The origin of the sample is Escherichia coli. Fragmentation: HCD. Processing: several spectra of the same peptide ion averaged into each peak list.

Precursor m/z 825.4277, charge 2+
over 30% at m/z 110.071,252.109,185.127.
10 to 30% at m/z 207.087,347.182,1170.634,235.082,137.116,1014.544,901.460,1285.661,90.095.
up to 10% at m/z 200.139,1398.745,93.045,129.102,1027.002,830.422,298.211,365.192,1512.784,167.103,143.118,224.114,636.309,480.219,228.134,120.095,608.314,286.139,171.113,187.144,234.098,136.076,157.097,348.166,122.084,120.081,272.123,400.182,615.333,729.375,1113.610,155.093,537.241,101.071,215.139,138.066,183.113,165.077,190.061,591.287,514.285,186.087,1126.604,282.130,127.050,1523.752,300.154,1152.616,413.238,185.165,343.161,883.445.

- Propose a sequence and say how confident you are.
  HNIDGVIATNTTLDR(+10), probability 0.99

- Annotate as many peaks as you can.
  H immonium = 110.071; b2 = 252.109; y1 = 185.127; b3-18 = 347.182; y11 = 1170.634; b2-17 = 235.082; y9 = 1014.544; y8 = 901.460; y12 = 1285.661; int. NI-28 = 200.139; y13 = 1398.745; int. GV-28 = 129.102; y7 = 830.422; b3 = 365.192; y14 = 1512.784; a2 = 224.114; b6 = 636.309; b4 = 480.219; int. NI = 228.134; a6 = 608.314; int. IDG = 286.139; int. TL-28 = 187.144; b2-18 = 234.098; int. GV = 157.097; b3-17 = 348.166; int. DGV = 272.123; int. NIDG = 400.182; y5 = 615.333; y6 = 729.375; y10 = 1113.610; b5 = 537.241; int. TL = 215.139; y4 = 514.285; y2 = 300.154; y11-18 = 1152.616; y3 = 413.238; int. NID = 343.161; y8-18 = 883.445

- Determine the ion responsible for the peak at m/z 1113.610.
  m/z 1113.610 is assigned as y10, that is, the last 10 residues (VIATNTTLDR), charge 1+.

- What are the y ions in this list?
  y1, y2, y3, y4, y5, y6, y7, y8, y9, y10, y11, y12, y13 and y14.

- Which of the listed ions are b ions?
  b2, b3, b4, b5 and b6.